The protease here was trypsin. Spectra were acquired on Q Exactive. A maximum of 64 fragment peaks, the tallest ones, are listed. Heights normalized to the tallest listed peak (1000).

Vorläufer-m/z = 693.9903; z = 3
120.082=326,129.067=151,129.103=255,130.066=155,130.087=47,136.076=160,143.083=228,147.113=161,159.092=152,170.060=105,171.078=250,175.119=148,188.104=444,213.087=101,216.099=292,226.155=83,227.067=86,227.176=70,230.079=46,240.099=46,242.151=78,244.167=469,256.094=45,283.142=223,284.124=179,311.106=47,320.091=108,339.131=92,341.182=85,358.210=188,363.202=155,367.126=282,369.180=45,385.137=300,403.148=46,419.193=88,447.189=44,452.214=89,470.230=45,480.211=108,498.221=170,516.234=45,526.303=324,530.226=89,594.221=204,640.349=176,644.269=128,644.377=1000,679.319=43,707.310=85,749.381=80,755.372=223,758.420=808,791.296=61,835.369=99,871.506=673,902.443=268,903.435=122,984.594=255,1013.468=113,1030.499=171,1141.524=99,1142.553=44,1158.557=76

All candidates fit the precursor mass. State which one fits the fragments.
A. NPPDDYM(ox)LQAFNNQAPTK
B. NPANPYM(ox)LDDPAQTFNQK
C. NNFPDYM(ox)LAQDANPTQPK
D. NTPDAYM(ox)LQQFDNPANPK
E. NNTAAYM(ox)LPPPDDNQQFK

Option: D; peptide: NTPDAYM(ox)LQQFDNPANPK.

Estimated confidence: 99%
Ions assigned:
120.082 immonium F
129.103 y1-H2O
130.087 y1-NH3
136.076 immonium Y
147.113 y1
188.104 a2
216.099 b2
226.155 y2-H2O
244.167 y2
283.142 internal NPA
284.124 internal PDA
341.182 y3-NH3
358.210 y3
369.180 y7-H2O^2
447.189 internal PDAY
526.303 y5
640.349 y6
644.269 b6-H2O
707.310 internal PDAYM(ox)L
755.372 y7
902.443 y8
1013.468 y9-NH3
1030.499 y9
1141.524 y10-NH3
1158.557 y10